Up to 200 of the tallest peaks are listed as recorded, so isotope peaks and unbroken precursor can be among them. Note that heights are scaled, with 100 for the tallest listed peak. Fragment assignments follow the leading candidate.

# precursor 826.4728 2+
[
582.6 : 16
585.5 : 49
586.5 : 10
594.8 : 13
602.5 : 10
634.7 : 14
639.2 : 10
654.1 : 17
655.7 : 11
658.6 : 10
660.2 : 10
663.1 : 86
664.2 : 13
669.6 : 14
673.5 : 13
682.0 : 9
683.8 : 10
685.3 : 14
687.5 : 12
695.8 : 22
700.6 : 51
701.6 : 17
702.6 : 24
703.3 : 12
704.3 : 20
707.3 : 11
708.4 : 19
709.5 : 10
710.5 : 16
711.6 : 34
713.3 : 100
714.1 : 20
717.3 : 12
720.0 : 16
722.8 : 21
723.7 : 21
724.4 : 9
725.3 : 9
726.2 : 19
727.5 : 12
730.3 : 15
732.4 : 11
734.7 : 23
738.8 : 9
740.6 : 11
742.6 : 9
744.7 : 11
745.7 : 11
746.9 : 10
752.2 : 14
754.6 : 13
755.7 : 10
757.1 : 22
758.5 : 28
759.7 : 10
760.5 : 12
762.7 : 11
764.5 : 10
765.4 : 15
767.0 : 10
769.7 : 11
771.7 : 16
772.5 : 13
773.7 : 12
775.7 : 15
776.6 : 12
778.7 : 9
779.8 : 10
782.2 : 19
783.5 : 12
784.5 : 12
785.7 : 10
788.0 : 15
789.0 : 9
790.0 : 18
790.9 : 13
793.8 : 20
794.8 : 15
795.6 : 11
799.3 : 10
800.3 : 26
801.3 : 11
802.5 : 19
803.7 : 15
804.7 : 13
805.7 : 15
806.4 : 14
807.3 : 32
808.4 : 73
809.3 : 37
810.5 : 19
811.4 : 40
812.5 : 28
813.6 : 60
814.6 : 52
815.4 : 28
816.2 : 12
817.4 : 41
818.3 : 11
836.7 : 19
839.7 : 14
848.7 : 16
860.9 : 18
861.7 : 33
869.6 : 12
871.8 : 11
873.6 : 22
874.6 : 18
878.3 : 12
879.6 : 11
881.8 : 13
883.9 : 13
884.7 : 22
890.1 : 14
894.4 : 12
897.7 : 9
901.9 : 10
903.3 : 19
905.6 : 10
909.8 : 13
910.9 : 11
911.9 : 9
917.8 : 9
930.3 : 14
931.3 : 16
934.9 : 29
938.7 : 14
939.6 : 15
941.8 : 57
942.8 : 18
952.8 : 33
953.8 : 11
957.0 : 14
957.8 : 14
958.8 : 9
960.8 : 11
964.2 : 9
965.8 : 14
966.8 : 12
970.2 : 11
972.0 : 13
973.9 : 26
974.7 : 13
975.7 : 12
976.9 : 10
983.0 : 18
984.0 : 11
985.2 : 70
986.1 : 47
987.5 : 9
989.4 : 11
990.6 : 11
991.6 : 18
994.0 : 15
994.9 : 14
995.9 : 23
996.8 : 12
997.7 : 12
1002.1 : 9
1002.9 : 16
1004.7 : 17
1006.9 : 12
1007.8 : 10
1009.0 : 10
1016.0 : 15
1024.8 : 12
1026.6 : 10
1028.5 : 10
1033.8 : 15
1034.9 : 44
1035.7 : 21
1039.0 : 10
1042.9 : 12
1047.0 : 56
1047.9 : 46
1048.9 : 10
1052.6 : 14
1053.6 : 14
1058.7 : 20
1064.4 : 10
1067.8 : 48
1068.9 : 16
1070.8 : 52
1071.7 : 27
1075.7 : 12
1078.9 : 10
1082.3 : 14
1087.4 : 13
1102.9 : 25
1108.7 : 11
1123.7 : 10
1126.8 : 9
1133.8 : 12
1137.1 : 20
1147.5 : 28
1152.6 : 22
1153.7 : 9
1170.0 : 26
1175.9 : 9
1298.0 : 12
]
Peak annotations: 582.6: b7, 585.5: y5 or y11 2+, 700.6: y6, 701.6: y6 isotope, 711.6: b8, 813.6: y7, 817.4: p-H2O 2+, 884.7: y8, 941.8: y9, 942.8: y9 isotope, 952.8: b11, 953.8: b11 isotope, 1067.8: b12, 1068.9: b12 isotope, 1070.8: y10, 1071.7: y10 isotope
Possible peptides:
1) LAVAGAVEGALDPTVLR	high
PTMs: none
Calculated mass: 1650.9305 Da
Share of listed intensity explained: 15%
Bonds covered: 6 of 16
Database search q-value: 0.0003
Precursor neutral mass: 1650.931 Da
Order not fixed by the main ion series: L1-V7, P13-R17

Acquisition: Sample origin: Selaginella moellendorffii. Sample conditions: run type: fraction series; material: green tissue; extract: native protein extract, size exclusion chromatography; fraction: SEC fraction 04. Proteolytic enzyme: trypsin. Measurements were performed with Orbitrap Fusion Lumos as the instrument. Expect fragment mass errors of up to 0.5 m/z.